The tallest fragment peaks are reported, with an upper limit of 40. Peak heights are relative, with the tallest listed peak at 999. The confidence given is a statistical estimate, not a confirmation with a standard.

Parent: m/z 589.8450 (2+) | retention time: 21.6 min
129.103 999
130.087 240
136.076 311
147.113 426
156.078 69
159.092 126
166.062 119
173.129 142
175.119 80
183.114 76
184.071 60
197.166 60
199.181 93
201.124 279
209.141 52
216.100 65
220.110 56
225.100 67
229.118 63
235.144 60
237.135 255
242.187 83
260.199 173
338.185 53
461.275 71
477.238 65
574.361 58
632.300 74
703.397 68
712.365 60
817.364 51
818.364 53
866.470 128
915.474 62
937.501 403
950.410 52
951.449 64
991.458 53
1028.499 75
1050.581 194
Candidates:
- KLAYEIQSVK (confidence 0.99)
Chemical formula: C54H91N13O16
Calculated mass: 1177.6707 Da
Precursor error: +4.0 ppm
Intensity explained: 55%
Order not fixed by the main ion series: Q7-V9
Labelled peaks: 129.10 [y1-H2O] | 147.11 [y1] | 937.50 [y8] | 136.08 [imm Y] | 130.09 [y1-NH3] | 1050.58 [y9] | 866.47 [y7] | 242.19 [b2] | 461.28 [y4] | 703.40 [y6] | 477.24 [LAYE internal] | 574.36 [y5]

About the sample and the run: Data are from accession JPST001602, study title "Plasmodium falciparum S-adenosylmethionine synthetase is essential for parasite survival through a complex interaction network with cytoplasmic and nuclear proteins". The protease used was trypsin. Precursor fragmentation: HCD.